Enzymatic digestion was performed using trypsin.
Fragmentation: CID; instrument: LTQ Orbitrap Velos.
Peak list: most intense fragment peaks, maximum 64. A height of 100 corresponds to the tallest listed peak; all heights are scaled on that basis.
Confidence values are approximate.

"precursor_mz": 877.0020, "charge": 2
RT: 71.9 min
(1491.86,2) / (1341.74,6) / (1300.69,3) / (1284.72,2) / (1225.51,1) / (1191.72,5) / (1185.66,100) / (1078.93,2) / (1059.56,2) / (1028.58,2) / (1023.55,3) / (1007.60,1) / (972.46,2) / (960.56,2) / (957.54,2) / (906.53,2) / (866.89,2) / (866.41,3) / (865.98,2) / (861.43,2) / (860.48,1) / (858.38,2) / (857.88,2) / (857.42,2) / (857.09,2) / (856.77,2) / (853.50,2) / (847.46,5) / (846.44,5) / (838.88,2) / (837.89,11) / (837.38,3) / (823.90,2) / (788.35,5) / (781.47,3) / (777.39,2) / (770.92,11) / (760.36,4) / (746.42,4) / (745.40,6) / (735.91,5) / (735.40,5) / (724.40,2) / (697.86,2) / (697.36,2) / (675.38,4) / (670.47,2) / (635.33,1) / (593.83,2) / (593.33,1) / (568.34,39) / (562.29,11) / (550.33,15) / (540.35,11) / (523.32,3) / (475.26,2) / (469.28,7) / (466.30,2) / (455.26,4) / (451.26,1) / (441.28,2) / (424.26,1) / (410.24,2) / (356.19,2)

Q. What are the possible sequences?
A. IVAGAGVPQLTAISNVSR
Conf.: 0.99

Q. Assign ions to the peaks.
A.
  441.28 a(6)
  451.26 b(6)-H2O
  469.28 b(6)
  475.26 y(4)
  540.35 a(7)
  550.33 b(7)-H2O
  562.29 y(5)
  568.34 b(7)
  593.33 y(11)²⁺
  593.83 y(11)²⁺ isotope
  675.38 y(6)
  735.40 y(15)²⁺
  735.91 y(15)²⁺ isotope
  746.42 y(7)
  770.92 y(16)²⁺
  847.46 y(8)
  906.53 b(10)
  960.56 y(9)
  1007.60 b(11)
  1185.66 y(11)
  1191.72 b(13)
  1284.72 y(12)
  1341.74 y(13)
  1491.86 b(16)

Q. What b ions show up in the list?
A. b6, b7, b10, b11, b13 and b16.